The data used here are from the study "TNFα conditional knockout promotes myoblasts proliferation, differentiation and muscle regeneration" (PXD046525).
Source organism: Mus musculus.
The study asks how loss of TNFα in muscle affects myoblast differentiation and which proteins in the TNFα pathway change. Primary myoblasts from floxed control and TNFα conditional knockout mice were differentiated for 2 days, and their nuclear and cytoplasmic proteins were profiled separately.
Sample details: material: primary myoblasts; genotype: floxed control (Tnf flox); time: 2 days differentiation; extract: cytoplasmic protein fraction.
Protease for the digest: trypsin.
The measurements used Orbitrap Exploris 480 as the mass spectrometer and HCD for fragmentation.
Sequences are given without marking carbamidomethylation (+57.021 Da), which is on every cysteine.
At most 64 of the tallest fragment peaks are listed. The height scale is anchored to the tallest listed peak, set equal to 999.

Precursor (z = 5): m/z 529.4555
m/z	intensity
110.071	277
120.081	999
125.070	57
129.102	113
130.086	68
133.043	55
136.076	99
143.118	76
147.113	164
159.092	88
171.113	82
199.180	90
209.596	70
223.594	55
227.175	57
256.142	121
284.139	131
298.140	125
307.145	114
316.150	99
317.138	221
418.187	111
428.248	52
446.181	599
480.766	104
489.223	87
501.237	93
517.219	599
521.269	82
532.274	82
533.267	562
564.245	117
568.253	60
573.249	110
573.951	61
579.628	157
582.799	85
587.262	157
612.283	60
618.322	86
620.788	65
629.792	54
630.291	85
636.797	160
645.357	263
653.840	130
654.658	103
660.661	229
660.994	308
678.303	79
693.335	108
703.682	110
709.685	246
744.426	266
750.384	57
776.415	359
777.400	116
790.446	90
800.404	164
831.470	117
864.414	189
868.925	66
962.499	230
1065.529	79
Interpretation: RCEAFGWHTIIVDGHSVEELCK [0.99]
Calculated monoisotopic mass: 2642.2370 Da | Precursor mass error: +1.6 ppm | Explained intensity: 59% | Backbone bonds with an ion: 15 of 21 | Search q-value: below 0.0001 | Protein: Transketolase (Tkt, P40142) | Position in protein: 205-226 | Taxon: Mus musculus | Measured neutral mass: 2642.241 Da | Order not shown by the fragments: R1-C2, G6-W7, D13-G14, S16-V17, E18-L20
Peaks accounted for:
* 110.07 = imm. H
* 120.08 = imm. F
* 129.10 = y1-H2O
* 130.09 = y1-NH3
* 133.04 = imm. C(cam)
* 147.11 = y1
* 159.09 = imm. W
* 199.18 = int(II-CO)
* 223.59 = b3^2
* 227.18 = int(II)
* 307.15 = y2
* 317.14 = b2
* 418.19 = a3
* 446.18 = b3
* 489.22 = a4
* 501.24 = y8^2
* 517.22 = b4
* 564.25 = b9-H2O^2
* 573.25 = b9^2
* 579.63 = y15^3
* 587.26 = y10^2
* 620.79 = b10-H2O^2
* 629.79 = b10^2
* 636.80 = y11^2
* 660.66 = y17^3
* 660.99 = y17^3+i
* 678.30 = y5
* 693.34 = y12^2
* 709.69 = y18^3
* 800.40 = y14^2
* 864.41 = y7
* 868.93 = y15^2
Likely co-fragmented peptide: DSIVLELDR (2+), giving b3 316.15, y4 532.27, y5 645.36, y6 744.43